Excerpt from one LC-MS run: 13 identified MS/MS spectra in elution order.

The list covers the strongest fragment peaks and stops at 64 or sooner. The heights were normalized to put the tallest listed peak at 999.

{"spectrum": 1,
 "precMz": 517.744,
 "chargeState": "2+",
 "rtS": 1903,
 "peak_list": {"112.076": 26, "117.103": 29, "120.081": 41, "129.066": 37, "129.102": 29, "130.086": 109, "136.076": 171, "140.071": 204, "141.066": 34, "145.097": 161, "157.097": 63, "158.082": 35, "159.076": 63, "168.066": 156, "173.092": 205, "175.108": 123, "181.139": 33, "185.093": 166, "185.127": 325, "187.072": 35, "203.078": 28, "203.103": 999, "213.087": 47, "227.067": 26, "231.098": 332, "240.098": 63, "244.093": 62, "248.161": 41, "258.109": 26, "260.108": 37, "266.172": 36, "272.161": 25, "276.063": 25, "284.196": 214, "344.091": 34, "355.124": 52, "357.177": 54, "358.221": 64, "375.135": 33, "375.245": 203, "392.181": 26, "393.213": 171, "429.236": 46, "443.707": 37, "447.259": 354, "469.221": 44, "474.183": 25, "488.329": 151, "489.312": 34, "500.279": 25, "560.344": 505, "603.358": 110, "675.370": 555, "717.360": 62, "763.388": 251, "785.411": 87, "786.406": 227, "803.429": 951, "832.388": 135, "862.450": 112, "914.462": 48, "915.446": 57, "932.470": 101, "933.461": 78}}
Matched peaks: 203.10 b2+ | 185.09 b2-H2O+ | 832.39 y6+ | 175.11 a2+ | 130.09 y1-NH3+ | 717.36 y5+ | 248.16 y2+ | 129.10 y1-H2O+
Assignment: TTDC[+125.0477]LQTK [high]

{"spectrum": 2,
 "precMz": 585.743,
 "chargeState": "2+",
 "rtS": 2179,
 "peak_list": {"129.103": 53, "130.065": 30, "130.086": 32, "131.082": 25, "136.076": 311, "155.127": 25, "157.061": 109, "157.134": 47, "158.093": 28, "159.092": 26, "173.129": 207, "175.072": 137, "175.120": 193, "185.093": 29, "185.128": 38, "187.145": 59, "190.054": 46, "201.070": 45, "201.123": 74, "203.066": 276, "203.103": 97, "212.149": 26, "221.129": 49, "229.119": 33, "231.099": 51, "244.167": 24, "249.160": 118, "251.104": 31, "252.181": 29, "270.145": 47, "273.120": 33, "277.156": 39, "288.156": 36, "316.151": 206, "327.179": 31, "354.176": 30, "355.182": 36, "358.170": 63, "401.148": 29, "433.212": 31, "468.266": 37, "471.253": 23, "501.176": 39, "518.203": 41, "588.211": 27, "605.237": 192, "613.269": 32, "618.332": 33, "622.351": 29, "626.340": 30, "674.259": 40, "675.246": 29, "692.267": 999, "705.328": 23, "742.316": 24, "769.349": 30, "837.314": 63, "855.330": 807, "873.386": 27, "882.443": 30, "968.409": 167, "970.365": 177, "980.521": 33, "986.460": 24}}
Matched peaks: 692.27 y5+ | 855.33 y6+ | 136.08 imm(Y) | 203.07 b2+ | 316.15 b3+ | 175.12 y1+ | 605.24 y4+ | 968.41 y7+ | 175.07 a2+ | 249.16 int LY-CO | 201.12 int DL-CO | 837.31 y6-H2O+ | 518.20 y3+ | 674.26 y5-H2O+ | 501.18 y3-NH3+ | 277.16 int LY | 288.16 a3+ | 273.12 y2-NH3+ | 229.12 int DL | 251.10 int YS | 675.25 y5-NH3+ | 158.09 y1-NH3+ | 588.21 y4-NH3+
Assignment: SDLYSSC[+125.0477]DR [high]

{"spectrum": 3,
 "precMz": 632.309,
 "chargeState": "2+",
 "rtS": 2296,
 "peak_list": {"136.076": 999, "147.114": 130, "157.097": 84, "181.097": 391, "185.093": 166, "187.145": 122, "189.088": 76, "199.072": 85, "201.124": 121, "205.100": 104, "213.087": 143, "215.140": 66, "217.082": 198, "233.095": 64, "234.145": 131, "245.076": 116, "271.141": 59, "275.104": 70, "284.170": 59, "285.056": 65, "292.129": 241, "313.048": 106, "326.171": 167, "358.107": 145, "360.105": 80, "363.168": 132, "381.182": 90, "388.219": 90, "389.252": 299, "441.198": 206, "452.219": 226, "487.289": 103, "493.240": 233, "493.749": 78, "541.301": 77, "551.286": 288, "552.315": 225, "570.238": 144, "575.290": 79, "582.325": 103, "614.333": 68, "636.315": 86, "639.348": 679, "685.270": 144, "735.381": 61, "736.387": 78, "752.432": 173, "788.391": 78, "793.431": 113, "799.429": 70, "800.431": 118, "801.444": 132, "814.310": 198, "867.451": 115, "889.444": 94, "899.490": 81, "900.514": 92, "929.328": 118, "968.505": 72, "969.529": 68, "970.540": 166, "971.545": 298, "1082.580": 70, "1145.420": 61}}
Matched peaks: 551.29 y5+ | 452.22 y4+ | 358.11 b2+ | 363.17 y3-H2O+ | 234.15 y2+ | 147.11 y1+ | 793.43 y6+ | 487.29 y5-CH4SO+ | 388.22 y4-CH4SO+ | 381.18 y3+
Assignment: C[+125.0477]EIK[+114.0429]VAM[+15.9949]SK [high]

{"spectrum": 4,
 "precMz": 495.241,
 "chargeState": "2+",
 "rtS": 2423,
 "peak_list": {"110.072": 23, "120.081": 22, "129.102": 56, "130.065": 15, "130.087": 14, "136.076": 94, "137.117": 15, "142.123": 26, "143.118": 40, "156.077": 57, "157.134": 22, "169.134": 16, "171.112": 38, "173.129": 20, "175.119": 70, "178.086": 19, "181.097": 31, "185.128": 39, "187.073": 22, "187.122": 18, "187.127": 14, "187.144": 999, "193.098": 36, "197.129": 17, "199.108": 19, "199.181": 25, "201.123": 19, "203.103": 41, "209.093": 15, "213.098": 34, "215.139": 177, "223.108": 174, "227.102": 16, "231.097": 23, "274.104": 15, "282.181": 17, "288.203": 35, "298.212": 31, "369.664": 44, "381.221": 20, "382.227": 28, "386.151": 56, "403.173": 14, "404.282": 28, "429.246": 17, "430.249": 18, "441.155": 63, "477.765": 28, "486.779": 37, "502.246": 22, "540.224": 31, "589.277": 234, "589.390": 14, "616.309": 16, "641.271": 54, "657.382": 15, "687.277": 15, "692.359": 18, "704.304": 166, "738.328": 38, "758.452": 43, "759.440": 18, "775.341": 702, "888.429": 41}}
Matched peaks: 187.14 a2+ | 775.34 y6+ | 589.28 y4+ | 215.14 b2+ | 704.30 y5+ | 175.12 y1+ | 386.15 y2-NH3+ | 888.43 y7+ | 185.13 int LA | 502.25 y3+ | 187.07 int AD | 157.13 int LA-CO | 197.13 b2-H2O+ | 687.28 y5-NH3+ | 274.10 int ADS | 403.17 y2+
Assignment: TLADSVC[+125.0477]R [high]

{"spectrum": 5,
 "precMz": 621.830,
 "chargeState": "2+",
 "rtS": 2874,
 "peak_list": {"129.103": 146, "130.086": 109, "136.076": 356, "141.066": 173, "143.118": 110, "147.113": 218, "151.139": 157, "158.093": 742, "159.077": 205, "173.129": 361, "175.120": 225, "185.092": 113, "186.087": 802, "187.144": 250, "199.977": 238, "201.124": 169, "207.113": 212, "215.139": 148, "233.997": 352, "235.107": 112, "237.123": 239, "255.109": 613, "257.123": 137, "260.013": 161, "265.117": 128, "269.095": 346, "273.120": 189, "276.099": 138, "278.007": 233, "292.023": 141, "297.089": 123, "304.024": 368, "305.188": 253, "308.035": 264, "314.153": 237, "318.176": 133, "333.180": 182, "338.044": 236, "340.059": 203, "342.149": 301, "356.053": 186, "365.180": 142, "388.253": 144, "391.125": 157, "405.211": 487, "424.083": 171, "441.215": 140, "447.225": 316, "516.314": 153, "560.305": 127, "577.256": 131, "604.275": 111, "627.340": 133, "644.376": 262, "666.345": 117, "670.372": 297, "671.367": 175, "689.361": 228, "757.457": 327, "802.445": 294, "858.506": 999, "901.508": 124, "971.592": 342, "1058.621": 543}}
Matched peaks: 342.15 b2+ | 802.45 y6+ | 314.15 a2+ | 689.36 y5+ | 147.11 y1+ | 129.10 y1-H2O+ | 441.22 b3+ | 318.18 y3+ | 560.31 y4+ | 901.51 y7+ | 130.09 y1-NH3+
Assignment: C[+125.0477]LVIEK[+114.0429]NGK [high]

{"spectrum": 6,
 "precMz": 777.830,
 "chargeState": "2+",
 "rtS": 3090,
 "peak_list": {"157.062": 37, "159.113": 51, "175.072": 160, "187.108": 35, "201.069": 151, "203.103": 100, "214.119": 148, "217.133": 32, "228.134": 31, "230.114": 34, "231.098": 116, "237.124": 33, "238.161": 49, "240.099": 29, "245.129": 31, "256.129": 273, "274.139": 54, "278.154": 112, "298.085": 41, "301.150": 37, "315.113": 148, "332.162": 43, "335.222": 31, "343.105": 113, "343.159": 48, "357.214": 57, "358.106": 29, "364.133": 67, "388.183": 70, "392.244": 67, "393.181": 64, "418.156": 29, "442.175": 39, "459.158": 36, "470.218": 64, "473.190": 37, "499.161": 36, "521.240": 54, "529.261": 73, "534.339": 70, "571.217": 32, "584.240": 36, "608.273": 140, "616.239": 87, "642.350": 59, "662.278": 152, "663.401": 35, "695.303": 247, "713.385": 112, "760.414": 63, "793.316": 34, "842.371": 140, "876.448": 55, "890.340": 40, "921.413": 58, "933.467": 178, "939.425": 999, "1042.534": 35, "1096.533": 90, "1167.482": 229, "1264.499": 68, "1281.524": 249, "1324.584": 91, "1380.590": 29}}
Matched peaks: 939.43 y8+ | 256.13 b3-H2O+ | 1281.52 y10+ | 695.30 y6+ | 1167.48 y9+ | 175.07 b2+ | 662.28 int PFSSQD | 214.12 int VN | 315.11 int NC[+125.0477]-CO | 608.27 y5+ | 842.37 y7+ | 343.11 int NC[+125.0477] | 278.15 y2+ | 616.24 b5+ | 388.18 b4+ | 1264.50 y10-NH3+ | 393.18 y3+ | 470.22 y8++ | 921.41 y8-H2O+ | 274.14 b3+ | 521.24 y4+ | 159.11 int SV-CO | 332.16 int PFS | 442.18 int VNC[+125.0477] | 157.06 b2-H2O+ | 301.15 int SVN | 584.24 y9++ | 187.11 int SV | 217.13 int PF-CO | 245.13 int PF | 418.16 int SSQD | 1380.59 y11+
Assignment: SSVNC[+125.0477]PFSSQDMK [high]

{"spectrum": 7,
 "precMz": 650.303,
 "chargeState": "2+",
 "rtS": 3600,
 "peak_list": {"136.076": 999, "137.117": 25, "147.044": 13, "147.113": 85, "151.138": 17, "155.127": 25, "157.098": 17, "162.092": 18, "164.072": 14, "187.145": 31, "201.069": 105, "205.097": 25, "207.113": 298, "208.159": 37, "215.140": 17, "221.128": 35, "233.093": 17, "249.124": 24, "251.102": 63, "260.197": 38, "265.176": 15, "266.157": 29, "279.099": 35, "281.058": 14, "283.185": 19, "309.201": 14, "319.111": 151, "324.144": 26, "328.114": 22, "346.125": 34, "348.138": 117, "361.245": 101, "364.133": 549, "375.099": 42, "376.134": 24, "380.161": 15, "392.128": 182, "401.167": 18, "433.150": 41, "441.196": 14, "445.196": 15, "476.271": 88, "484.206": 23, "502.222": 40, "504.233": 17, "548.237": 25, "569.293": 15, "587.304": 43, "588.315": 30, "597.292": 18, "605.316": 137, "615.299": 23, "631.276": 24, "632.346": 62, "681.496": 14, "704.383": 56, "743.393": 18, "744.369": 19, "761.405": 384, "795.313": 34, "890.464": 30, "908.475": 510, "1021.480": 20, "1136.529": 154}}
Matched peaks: 136.08 imm(Y) | 364.13 a2+ | 908.48 y8+ | 761.41 y7+ | 392.13 b2+ | 1136.53 y9+ | 605.32 y5+ | 348.14 int C[+125.0477]F-CO | 361.25 y3+ | 476.27 y4+ | 147.11 y1+ | 704.38 y6+ | 587.30 y5-H2O+ | 260.20 y2+ | 346.13 int EDT | 187.15 int TL-CO | 890.46 y8-H2O+ | 205.10 int FG | 376.13 int C[+125.0477]F | 328.11 int EDT-H2O | 401.17 int GVED | 743.39 y7-H2O+ | 215.14 int TL | 157.10 int GV | 445.20 int VEDT
Assignment: YC[+125.0477]FGVEDTLK [high]

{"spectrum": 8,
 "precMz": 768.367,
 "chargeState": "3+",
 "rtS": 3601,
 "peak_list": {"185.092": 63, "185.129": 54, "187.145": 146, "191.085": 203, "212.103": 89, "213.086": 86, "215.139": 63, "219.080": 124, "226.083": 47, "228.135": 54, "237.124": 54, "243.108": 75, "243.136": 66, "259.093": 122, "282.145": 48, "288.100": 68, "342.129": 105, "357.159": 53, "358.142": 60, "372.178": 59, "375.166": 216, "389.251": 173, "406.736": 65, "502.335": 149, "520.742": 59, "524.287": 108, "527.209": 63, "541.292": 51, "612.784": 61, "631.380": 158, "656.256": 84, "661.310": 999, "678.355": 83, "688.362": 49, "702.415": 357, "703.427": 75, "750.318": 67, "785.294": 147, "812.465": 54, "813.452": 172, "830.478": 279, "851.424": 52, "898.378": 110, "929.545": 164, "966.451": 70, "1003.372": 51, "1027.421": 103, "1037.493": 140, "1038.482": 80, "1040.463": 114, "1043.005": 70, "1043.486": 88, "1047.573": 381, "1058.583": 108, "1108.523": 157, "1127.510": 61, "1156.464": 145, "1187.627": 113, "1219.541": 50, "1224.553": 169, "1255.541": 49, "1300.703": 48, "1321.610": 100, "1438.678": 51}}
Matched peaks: 702.42 y5+ | 830.48 y6+ | 191.09 a2+ | 389.25 y2+ | 813.45 y6-NH3+ | 929.55 y7+ | 631.38 y4+ | 502.34 y3+ | 219.08 b2+ | 1187.63 y9+ | 1058.58 y8+ | 342.13 int PDE | 656.26 int PDEGQE | 1043.01 y17++ | 406.74 y6-H2O++ | 527.21 int PDEGQ | 372.18 int EEL | 812.47 y6-H2O+ | 1003.37 b9+ | 1300.70 y10+
Assignment: MSPDEGQEELEEVQAELK(gg)K [high]; alternatively MSPDEGQEELEEVQAELKK(gg) [very low]

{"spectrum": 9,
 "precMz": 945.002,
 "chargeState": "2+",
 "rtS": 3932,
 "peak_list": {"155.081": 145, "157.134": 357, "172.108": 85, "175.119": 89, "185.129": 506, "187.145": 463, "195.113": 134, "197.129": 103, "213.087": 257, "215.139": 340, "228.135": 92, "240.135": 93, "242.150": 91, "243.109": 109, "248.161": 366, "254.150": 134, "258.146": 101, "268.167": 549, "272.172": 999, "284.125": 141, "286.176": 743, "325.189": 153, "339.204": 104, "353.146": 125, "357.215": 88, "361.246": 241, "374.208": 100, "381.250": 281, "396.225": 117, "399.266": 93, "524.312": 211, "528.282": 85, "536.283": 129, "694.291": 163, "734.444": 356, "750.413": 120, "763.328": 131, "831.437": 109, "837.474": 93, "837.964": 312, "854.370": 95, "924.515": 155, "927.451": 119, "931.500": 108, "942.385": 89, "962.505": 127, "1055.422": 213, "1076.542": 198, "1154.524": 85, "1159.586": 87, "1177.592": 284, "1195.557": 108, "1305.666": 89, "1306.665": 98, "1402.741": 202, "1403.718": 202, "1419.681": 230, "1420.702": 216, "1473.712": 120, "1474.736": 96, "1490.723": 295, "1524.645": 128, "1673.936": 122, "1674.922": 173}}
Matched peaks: 286.18 b3+ | 268.17 b3-H2O+ | 185.13 b2+ | 187.15 int IT-CO | 248.16 y2+ | 157.13 a2+ | 734.44 y6+ | 215.14 int IT | 1490.72 y12+ | 1177.59 y9+ | 381.25 b4-H2O+ | 361.25 y3+ | 1419.68 y11+ | 524.31 y4+ | 1076.54 y8+ | 962.51 y7+ | 1473.71 y12-NH3+ | 243.11 int NQ | 197.13 int IT-H2O | 374.21 int PLY | 1306.67 y10+ M+1 | 399.27 b4+ | 1305.67 y10+ | 1159.59 y9-H2O+
Assignment: AITIANQTNC[+125.0477]PLYITK [high]

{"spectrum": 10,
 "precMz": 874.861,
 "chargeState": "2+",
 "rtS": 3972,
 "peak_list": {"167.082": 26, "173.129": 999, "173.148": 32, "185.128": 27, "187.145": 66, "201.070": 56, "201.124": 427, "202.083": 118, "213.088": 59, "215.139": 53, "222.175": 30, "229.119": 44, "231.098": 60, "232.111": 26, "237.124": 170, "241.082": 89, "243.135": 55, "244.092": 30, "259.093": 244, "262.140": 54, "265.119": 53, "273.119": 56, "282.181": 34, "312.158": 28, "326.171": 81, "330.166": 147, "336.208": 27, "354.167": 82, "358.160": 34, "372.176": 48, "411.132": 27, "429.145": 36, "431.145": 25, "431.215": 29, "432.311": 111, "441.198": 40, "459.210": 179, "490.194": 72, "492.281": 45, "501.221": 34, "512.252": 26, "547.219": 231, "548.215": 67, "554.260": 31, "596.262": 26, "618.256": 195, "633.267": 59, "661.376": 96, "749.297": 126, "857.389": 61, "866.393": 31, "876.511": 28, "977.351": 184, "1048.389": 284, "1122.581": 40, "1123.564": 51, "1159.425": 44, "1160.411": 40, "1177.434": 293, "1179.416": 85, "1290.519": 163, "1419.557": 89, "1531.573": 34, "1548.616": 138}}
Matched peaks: 173.13 a2+ | 201.12 b2+ | 1177.43 y9+ | 1048.39 y8+ | 259.09 int EE | 547.22 y4+ | 618.26 y5+ | 977.35 y7+ | 459.21 b4+ | 1290.52 y10+ | 330.17 b3+ | 1548.62 y12+ | 749.30 y6+ | 1419.56 y11+ | 241.08 int EE-H2O | 354.17 int EEI-H2O | 490.19 y3+ | 231.10 int EE-CO | 243.14 int EI | 262.14 y2+ | 215.14 int EI-CO | 372.18 int EEI | 1159.43 y9-H2O+ | 229.12 int VE | 441.20 b4-H2O+ | 1160.41 y9-NH3+ | 429.15 int EAC[+125.0477] | 358.16 int VEE | 501.22 int EEIE | 1531.57 y12-NH3+ | 431.22 a4+ | 312.16 b3-H2O+ | 411.13 int EAC[+125.0477]-H2O | 431.15 int AC[+125.0477]M
Assignment: TVEEIEAC[+125.0477]MAGC[+125.0477]DK [high]

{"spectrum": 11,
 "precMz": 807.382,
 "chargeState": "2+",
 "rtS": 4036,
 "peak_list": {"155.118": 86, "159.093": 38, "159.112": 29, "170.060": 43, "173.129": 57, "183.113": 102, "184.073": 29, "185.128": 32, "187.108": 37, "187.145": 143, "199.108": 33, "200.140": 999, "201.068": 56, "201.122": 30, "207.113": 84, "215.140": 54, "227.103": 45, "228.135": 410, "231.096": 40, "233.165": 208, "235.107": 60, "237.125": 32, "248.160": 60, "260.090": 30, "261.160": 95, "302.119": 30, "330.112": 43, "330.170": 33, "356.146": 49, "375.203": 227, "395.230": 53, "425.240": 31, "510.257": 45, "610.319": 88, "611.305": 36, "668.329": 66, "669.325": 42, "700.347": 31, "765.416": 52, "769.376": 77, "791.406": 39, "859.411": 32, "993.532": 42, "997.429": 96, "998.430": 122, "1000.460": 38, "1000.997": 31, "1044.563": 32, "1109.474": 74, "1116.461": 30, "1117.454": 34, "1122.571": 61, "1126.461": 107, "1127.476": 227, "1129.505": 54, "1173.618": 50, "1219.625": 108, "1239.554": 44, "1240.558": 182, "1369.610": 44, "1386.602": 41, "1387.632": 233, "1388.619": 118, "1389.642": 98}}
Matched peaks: 200.14 a2+ | 228.14 b2+ | 375.20 b3+ | 233.17 int IF-CO | 1126.46 y9+ | 997.43 y8+ | 261.16 int IF | 769.38 y7+ | 668.33 y6+ | 248.16 y2+ | 395.23 y3+ | 510.26 y4+ | 1239.55 y10+ | 1369.61 y11-NH3+ | 330.11 int C[+125.0477]T | 611.31 y5+ | 302.12 int C[+125.0477]T-CO
Assignment: NIFIEC[+125.0477]TGTDFTK [high]

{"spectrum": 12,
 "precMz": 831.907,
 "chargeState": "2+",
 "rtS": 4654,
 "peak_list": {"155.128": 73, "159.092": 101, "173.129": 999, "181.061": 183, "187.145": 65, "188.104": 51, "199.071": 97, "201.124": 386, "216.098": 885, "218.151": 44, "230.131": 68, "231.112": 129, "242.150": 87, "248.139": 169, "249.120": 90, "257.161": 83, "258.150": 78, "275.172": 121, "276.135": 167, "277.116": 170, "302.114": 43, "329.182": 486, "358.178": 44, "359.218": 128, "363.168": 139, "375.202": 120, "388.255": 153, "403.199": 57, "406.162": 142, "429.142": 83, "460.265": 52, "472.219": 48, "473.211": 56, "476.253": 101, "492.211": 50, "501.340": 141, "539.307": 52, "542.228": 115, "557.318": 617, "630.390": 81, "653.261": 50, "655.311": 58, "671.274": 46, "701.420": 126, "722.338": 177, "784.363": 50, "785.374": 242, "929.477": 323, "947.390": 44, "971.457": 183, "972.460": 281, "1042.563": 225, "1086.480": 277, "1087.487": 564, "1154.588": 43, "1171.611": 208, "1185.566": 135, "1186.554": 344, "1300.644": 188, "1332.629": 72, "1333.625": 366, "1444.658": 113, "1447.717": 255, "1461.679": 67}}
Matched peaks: 216.10 b2+ | 929.48 y7+ | 1447.72 y11+ | 1042.56 y8+ | 1171.61 y9+ | 1300.64 y10+ | 388.26 y3+ | 406.16 int FEE | 501.34 y4+ | 363.17 b3+ | 701.42 y6+ | 275.17 y2+ | 542.23 int ELC[+125.0477]A | 199.07 b2-NH3+ | 257.16 y2-H2O+ | 429.14 int C[+125.0477]AE | 630.39 y5+ | 188.10 a2+ | 492.21 b4+ | 1154.59 y9-NH3+
Assignment: SQFEELC[+125.0477]AELLQK [high]

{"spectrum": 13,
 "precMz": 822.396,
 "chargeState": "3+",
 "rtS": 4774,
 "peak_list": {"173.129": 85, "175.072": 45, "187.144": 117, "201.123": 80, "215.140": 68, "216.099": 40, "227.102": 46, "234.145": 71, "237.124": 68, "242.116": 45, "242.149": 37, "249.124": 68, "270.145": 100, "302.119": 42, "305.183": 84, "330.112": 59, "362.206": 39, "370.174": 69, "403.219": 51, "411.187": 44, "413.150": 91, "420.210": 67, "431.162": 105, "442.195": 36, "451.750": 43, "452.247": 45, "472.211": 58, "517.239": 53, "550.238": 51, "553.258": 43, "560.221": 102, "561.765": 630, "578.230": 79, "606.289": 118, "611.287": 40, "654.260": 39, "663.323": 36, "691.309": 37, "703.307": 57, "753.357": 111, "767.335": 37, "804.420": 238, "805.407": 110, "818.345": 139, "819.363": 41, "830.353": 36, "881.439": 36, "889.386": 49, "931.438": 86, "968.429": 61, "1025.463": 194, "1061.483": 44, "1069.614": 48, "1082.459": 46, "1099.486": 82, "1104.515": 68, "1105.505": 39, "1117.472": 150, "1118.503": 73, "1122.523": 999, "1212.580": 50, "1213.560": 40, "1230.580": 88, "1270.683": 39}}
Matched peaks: 1122.52 y10+ | 561.77 y10++ | 1025.46 y9+ | 606.29 y5+ | 753.36 y6+ | 270.15 b3-H2O+ | 1230.58 b11+ | 173.13 int SL-CO | 305.18 y3+ | 1099.49 b10-H2O+ | 201.12 int SL | 234.15 y2+ | 370.17 int PGSQ | 1104.52 y10-H2O+ | 420.21 y4+ | 517.24 int PGSQF | 242.12 int PGS | 175.07 b2+ | 553.26 y10-NH3++ | 216.10 int SQ | 1105.51 y10-NH3+ | 242.15 int LQ
Assignment: SSLSC[+125.0477]SLQEGLIPGSQFWDASK [high]

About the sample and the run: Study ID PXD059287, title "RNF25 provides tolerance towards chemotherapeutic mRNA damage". Organism(s): Homo sapiens. SILAC HAP1 lysates (RIPA, 500 mM NaCl, sonication) pooled 1:1:1, acetone precipitated, trypsin digested; diGly antibody or TiO2 enrichment, SCX fractionation, StageTips; nanoLC C18 55 cm, DDA top15 HCD on Orbitrap. The sample: strain: HAP1; material: cells; dose: 5 µM; time: 4 hours; extract: diGly (ubiquitin remnant) peptide enrichment. Enzyme used for proteolysis: trypsin. Measured on Q Exactive Plus (HCD).